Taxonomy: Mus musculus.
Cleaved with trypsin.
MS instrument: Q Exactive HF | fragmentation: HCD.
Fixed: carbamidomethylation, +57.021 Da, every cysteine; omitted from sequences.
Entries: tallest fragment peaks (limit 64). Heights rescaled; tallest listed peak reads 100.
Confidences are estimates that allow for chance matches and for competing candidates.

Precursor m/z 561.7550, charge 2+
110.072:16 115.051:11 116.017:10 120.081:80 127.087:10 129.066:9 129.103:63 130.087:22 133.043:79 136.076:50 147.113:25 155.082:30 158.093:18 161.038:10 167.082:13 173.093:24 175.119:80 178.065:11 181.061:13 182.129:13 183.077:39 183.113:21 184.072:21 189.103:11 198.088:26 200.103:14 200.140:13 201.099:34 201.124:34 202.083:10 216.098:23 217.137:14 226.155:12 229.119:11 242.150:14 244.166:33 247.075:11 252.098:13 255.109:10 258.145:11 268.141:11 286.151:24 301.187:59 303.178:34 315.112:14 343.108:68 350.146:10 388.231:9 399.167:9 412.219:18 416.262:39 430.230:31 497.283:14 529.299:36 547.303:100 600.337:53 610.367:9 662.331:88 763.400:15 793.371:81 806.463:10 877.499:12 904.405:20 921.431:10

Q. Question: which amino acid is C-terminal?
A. The residue is arginine (R).

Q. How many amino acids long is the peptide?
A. Residue count: 10.

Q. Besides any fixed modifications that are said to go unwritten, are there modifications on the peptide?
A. No, nothing to report.

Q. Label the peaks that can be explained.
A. 175.119 (y1 +R); 303.178 (y2 +Q); 416.262 (y3 +L); 547.303 (y4 +M); 662.331 (y5 +D); 793.371 (y6 +M); 921.431 (y7 +Q); 115.051 (b2 +GG); 202.083 (b3 +S); 158.093 (y1-NH3); 286.151 (y2-NH3); 904.405 (y7-NH3); 184.072 (b3-H2O)

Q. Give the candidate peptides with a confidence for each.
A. GGSQMDMLQR
Match probability: 99%
Next best: none

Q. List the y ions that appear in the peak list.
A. y1, y2, y3, y4, y5, y6 and y7.

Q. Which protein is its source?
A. Utrophin (Utrn, E9Q6R7), residues 1413 to 1422.